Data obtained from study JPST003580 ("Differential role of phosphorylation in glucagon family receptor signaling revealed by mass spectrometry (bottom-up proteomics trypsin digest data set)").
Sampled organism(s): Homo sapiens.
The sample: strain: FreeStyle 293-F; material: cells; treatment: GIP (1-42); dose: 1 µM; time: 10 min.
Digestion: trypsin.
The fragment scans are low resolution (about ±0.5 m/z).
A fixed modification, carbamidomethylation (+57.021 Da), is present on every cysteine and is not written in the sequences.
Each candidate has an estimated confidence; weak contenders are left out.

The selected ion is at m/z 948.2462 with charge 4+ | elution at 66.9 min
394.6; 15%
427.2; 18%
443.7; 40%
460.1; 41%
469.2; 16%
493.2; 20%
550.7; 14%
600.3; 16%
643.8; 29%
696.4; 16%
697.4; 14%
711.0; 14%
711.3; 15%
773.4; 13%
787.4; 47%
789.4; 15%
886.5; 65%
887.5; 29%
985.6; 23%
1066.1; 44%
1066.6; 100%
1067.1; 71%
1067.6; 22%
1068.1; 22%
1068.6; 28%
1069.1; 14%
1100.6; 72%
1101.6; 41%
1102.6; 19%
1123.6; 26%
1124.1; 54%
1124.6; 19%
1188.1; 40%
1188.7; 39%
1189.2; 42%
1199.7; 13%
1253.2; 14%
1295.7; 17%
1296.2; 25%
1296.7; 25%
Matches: none found